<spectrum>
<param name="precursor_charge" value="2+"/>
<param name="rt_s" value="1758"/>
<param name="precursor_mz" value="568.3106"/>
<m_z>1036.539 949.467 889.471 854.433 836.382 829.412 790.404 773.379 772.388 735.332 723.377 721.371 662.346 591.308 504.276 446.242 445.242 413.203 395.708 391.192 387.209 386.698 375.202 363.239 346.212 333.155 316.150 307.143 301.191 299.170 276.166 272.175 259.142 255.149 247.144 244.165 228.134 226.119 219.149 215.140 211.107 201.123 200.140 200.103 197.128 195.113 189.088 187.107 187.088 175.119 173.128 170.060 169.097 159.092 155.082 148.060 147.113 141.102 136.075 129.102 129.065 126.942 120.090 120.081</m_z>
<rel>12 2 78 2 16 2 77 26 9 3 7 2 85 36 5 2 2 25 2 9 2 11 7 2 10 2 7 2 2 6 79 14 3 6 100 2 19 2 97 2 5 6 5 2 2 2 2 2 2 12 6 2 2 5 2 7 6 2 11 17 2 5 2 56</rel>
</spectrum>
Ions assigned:
- 247.14: b2
- 219.15: a2
- 662.35: y6
- 276.17: y2
- 889.47: y8
- 790.40: y7
- 120.08: immonium F
- 591.31: y5
- 773.38: y7-NH3
- 228.13: VQ internal
- 175.12: y1
- 1036.54: y9
- 386.70: y7-H2O(2+)
- 346.21: b3
- 772.39: y7-H2O
- 391.19: y3
- 316.15: SLD internal
- 375.20: FVQ internal
- 201.12: SL internal
- 173.13: SL-CO internal
- 299.17: VQA internal
- 200.14: VQ-CO internal
- 504.28: y4
- 259.14: y2-NH3
- 446.24: FVQA internal
- 445.24: y8(2+)
- 200.10: QA internal
- 395.71: y7(2+)
Assignment: VFVQASLDTR (firm)
Mods: none
Molecular formula: C50H82N14O16
Calculated monoisotopic mass: 1134.6033 Da
Precursor error: +2.9 ppm
Explained intensity: 82%
Bond coverage: 9 of 9
From protein: Oncoprotein-induced transcript 3 protein (OIT3, A0A2B4S2L4)
Location: 299-308
Protein's organism: Stylophora pistillata
Measured neutral mass: 1134.607 Da
Order taken from the database: none

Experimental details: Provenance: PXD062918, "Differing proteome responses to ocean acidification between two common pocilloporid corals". The sample originates from Stylophora pistillata. Recorded for this sample: material: whole body tissue; treatment: seawater pCO2 ~940 ppm; time: 62 days; medium: seawater at 28 C; method: Q Exactive HF, label-free. Proteins were cut into peptides with trypsin. These are HCD spectra.